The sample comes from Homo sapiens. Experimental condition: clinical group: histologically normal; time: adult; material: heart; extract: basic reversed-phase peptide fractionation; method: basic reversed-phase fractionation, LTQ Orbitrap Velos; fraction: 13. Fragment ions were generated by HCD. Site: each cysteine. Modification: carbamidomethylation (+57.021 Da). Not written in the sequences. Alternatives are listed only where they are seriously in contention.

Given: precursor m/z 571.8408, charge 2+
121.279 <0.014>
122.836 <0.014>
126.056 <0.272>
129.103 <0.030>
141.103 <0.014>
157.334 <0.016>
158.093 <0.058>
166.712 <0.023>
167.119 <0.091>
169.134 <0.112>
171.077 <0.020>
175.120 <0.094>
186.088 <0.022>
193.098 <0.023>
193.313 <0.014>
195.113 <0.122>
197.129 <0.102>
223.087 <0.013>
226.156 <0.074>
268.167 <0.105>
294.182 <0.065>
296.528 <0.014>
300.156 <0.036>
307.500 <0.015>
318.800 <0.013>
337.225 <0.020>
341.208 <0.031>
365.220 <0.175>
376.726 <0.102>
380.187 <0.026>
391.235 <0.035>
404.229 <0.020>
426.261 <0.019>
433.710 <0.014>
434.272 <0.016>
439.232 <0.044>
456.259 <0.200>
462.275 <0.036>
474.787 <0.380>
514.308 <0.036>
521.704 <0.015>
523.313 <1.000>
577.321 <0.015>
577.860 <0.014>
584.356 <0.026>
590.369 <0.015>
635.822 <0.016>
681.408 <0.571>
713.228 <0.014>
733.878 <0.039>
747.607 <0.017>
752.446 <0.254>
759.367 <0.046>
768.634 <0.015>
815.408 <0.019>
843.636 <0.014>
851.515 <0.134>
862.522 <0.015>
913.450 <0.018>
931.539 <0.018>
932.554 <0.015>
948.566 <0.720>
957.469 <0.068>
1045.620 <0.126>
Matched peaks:
  175.120 y1 +R
  456.259 y4 +PPS
  584.356 y5 +K
  681.408 y6 +P
  341.208 y6^2
  752.446 y7 +A
  376.726 y7^2
  851.515 y8 +V
  426.261 y8^2
  948.566 y9 +P
  474.787 y9^2
  1045.620 y10 +P
  523.313 y10^2
  195.113 b2 +PP
  391.235 b4 +PV
  462.275 b5 +A
  158.093 y1-NH3
  439.232 y4-NH3
  931.539 y9-NH3
  514.308 y10-H2O^2
  167.119 a2
  169.134 PV-CO internal
  197.129 PV internal
  226.156 PK internal
  268.167 PVA internal
  294.182 PPV internal
  365.220 PPVA internal
  590.369 PPVAPK internal
Sequence: PPPVAPKPPSR (prob. 99%)
Elemental formula: C53H87N15O13
Monoisotopic mass: 1141.6608 Da
Mass error: +5.5 ppm
Protein match: Synaptopodin 2-like protein (SYNPO2L, Q9H987)
Protein's organism: Homo sapiens
Observed mass: 1141.667 Da
Residues the ladder does not order: P8-S10